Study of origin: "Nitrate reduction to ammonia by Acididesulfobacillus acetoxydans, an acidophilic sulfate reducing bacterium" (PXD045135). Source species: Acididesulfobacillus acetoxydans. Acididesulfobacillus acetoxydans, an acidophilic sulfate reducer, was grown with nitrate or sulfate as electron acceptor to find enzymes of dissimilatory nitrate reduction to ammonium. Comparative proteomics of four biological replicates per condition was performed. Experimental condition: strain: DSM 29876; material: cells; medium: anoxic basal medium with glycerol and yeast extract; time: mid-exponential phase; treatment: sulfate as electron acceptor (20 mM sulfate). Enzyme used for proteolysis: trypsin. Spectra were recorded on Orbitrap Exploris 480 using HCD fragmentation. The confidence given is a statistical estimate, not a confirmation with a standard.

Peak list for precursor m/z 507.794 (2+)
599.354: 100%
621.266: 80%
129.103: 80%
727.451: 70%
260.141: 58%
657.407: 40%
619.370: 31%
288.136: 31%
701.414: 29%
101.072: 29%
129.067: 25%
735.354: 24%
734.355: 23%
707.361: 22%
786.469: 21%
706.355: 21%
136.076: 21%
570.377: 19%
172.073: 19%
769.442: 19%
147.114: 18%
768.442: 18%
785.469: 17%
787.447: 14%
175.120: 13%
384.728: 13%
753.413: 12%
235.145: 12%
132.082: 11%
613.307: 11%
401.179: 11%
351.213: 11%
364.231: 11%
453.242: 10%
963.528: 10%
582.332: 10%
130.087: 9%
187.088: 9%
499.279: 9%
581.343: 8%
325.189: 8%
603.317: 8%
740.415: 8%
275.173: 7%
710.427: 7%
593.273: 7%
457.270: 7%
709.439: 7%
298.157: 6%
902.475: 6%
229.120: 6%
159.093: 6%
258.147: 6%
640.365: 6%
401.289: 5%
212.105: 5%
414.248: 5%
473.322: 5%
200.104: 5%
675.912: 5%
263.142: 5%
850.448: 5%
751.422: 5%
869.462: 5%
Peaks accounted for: 147.114: y(1), 275.173: y(2), 599.354: y(5), 727.451: y(6), 364.231: y(6)++, 457.270: y(7)++, 288.136: b(2), 740.415: b(6), 129.103: y(1)-H2O, 130.087: y(1)-NH3, 258.147: y(2)-NH3, 582.332: y(5)-NH3, 710.427: y(6)-NH3, 260.141: a(2), 499.279: prec-NH3++, 325.189: int PNL, 101.072: imm(Q), 159.093: imm(W)
Shortlist:
- TWKPNLQK, probability 0.99
Modifications: none; Molecular formula: C47H75N13O12; Calculated mass: 1013.5658 Da; Explained intensity: 41%; Bonds covered: 5 of 7; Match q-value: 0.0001; Source protein: Large ribosomal subunit protein bL28 (rpmB, A0A8S0Y022); Residues: 28-35; Residues the ladder does not order: P4-L6
Probably mixed in: RDEYGIQSGIRPK, 3+, precursor 506.94. Ions: 401.179: b(3), 570.377: y(5), 621.266: b(5), 657.407: y(6), 734.355: b(6), 785.469: y(7)